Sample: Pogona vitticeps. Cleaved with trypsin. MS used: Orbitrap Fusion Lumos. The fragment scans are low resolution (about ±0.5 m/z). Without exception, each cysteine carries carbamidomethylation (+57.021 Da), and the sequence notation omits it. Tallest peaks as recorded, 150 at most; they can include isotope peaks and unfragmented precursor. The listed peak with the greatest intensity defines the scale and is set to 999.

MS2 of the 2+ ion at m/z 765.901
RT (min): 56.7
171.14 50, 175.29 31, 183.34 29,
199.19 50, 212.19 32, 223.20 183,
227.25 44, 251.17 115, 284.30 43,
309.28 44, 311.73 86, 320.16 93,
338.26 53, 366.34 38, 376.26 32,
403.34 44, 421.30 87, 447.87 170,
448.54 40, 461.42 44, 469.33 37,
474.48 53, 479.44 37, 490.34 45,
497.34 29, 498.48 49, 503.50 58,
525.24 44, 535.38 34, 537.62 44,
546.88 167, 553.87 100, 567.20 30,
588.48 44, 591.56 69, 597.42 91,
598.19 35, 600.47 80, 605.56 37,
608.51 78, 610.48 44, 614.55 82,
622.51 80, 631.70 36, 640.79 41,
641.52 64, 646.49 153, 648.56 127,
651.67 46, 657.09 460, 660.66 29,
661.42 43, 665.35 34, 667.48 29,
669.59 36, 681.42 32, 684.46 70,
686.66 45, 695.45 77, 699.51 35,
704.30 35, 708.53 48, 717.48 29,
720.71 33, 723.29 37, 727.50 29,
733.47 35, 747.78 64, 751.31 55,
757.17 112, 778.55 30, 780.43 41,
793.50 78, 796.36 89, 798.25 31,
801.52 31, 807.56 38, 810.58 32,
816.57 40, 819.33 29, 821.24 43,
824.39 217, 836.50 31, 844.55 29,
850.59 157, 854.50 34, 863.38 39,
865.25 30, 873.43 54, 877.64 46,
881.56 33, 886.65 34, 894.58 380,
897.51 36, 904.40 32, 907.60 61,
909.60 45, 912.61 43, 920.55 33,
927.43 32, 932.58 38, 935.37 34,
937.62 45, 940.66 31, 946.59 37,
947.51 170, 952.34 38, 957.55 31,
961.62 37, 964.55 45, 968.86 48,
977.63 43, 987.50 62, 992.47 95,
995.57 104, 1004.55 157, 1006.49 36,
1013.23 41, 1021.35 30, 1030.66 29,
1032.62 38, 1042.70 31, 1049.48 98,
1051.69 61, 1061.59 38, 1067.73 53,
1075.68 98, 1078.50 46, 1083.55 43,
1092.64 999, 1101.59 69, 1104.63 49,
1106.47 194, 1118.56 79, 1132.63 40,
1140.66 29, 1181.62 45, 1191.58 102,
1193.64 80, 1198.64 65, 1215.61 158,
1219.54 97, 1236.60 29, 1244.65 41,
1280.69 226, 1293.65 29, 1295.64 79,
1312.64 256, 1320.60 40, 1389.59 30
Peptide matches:
* SYSTPTPLSKFFR, firm
Molecular formula: C72H107N17O20
Calculated monoisotopic mass: 1529.7878 Da
Matched intensity: 29%
Bonds covered: 8 of 12
Protein match: Breast carcinoma-amplified sequence 1 isoform X1 (BCAS1, A0ABM5G5J9)
Protein positions: 431-443
Residues whose order the peaks leave open: S1-Y2, P7-L8, F11-R13
Annotation: 223.20 a2, 251.17 b2, 320.16 b3-H2O, 421.30 b4-H2O, 447.87 y7²⁺, 469.33 y3, 546.88 y9²⁺, 597.42 y4, 684.46 y5, 757.17 precursor-H2O²⁺, 780.43 y6-NH3, 894.58 y7, 995.57 y8, 1075.68 y9-NH3, 1092.64 y9, 1191.58 b11-H2O, 1193.64 y10, 1280.69 y11